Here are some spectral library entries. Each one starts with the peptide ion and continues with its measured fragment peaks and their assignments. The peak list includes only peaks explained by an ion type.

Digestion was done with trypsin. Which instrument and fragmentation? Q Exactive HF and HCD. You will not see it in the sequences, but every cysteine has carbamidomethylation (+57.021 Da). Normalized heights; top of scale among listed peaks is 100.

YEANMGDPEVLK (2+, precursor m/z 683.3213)
129.102(3) y1-H2O+
130.086(4) y1-NH3+
136.076(83) imm(Y)
147.113(9) y1+
186.087(9) AN internal
227.102(13) PE internal
246.090(2) NM internal
260.197(11) y2+
265.118(78) a2+
293.113(59) b2+
297.120(5) EAN-H2O internal
315.130(4) EAN internal
317.130(3) ANM internal
326.171(22) PEV internal
342.129(2) DPE internal
359.265(10) y3+
364.150(12) b3+
399.151(4) GDPE internal
418.139(3) NMGD internal
439.256(9) PEVL internal
441.199(3) DPEV internal
461.169(4) b4-NH3+
478.194(5) b4+
567.354(4) y5-H2O+
585.360(100) y5+
609.236(3) b5+
700.386(7) y6+
757.410(34) y7+
888.451(23) y8+
985.474(3) y9-NH3+
1002.493(15) y9+
1056.506(5) y10-NH3+
1073.528(35) y10+
1202.571(5) y11+
Match probability: 99%

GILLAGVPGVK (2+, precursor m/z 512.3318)
129.102(7) y1-H2O+
130.086(2) y1-NH3+
143.118(30) a2+
147.113(5) y1+
155.081(6) PG internal
157.133(3) LA-CO internal
171.113(25) b2+
185.128(3) LA internal
197.128(2) VP internal
199.180(17) IL-CO internal
227.175(7) IL internal
228.134(1) AGV internal
242.150(7) LAG internal
246.181(3) y2+
254.150(12) GVP internal
284.197(29) b3+
303.203(3) y3+
341.217(3) LAGV internal
353.217(3) VPGV internal
355.233(5) LLAG internal
369.286(2) a4+
382.246(3) y4-H2O+
397.282(2) b4+
400.255(100) y4+
499.323(2) y5+
556.345(25) y6+
606.403(1) b7-H2O+
627.382(57) y7+
740.466(26) y8+
853.552(9) y9+
Match probability: 99%

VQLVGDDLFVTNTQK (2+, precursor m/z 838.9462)
129.102(7) y1-H2O+
130.087(8) y1-NH3+
147.112(13) y1+
200.139(5) a2+
201.123(6) VT internal
211.107(15) b2-NH3+
228.134(100) b2+
258.145(17) y2-NH3+
341.218(46) b3+
387.154(4) VGDD internal
490.262(10) y4+
591.310(29) y5+
690.381(16) y6+
1048.530(6) y9-NH3+
1065.559(6) y9+
1180.597(7) y10+
1237.606(48) y11+
1336.664(19) y12+
1449.758(24) y13+
Match probability: 99%

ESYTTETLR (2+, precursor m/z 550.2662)
136.076(100) imm(Y)
175.119(21) y1+
189.088(8) a2+
199.071(9) b2-H2O+
217.082(6) b2+
237.123(6) YT-CO internal
265.118(9) YT internal
372.225(7) y3-NH3+
389.251(23) y3+
518.293(45) y4+
619.341(70) y5+
720.388(54) y6+
883.453(24) y7+
970.479(9) y8+
Match probability: 99%